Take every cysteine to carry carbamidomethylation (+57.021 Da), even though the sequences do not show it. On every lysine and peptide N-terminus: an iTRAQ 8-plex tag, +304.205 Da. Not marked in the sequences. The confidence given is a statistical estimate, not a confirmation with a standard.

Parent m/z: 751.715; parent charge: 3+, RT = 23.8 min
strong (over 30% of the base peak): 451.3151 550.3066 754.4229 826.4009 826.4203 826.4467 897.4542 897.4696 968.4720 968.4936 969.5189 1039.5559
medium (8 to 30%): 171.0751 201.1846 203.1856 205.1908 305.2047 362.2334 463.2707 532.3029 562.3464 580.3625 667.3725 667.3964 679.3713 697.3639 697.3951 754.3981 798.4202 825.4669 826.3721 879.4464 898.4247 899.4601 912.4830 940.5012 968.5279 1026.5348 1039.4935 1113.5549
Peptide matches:
1. GTSFEAAATSGGSASSEK [very high, 99%]
Elemental formula: C80[13C]14H153N25[15N]2O36
Theoretical neutral mass: 2252.1382 Da
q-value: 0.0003
Species: Felis catus
Stretches of unproven order: T2-S3
Fragment annotation:
b1: 362.2334
y1: 451.3151
b3-H2O: 532.3029
b3: 550.3066
y2-H2O: 562.3464
y2: 580.3625
y3: 667.3964
b4-H2O: 679.3713
b4: 697.3951
y4: 754.4229
y5: 825.4669
b5: 826.4203
b6-H2O: 879.4464
b6: 897.4696
y6: 912.4830
a7: 940.5012
b7: 968.4936
y7: 969.5189
y8: 1026.5348
b8: 1039.5559
y9: 1113.5549

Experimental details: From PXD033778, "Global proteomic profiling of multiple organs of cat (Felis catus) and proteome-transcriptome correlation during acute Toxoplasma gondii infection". The sample was sourced from Felis catus. Sample details: time: 7 days post-infection. Protein digestion was performed with trypsin. Recorded on TripleTOF 5600.